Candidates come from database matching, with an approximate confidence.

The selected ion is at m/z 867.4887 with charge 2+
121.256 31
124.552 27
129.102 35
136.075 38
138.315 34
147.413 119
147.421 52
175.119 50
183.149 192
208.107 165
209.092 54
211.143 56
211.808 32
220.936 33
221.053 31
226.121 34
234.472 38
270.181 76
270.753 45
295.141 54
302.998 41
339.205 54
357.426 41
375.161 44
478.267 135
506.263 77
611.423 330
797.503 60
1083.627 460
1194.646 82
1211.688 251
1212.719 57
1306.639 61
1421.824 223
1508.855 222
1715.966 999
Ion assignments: y1 at 175.119, y5 at 611.423, y6 at 797.503, y9 at 1083.627, y10 at 1211.688, y12 at 1421.824, y13 at 1508.855, b2 at 226.121, b2-H2O at 208.107, b2-NH3 at 209.092, b3-H2O at 295.141, b5-NH3 at 506.263, internal PI-CO at 183.149, internal PI at 211.143, internal PIQ at 339.205
Leading candidate: QPSPIQSQAWPILLR [0.99]
PTMs: none
Error: +0.2 ppm
Protein match: RNA helicase (LOC113499171, A0A7E5W479)
Location: 277-291
Species: Trichoplusia ni
Precursor neutral mass: 1732.963 Da
Residues the ladder does not order: Q1-P2, P4-I5, S7-A9, P11-L14

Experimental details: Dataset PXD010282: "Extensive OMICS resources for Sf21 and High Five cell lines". Species listed for the study: Spodoptera frugiperda and Trichoplusia ni. Sample details: strain: High Five; material: cells; extract: tryptic peptides, high pH reversed-phase prefractionated; method: MaxQuant Andromeda peak list, HCD FTMS. The digesting enzyme was trypsin. Fragment m/z values are singly charged equivalents where a charge could be assigned, and as recorded otherwise.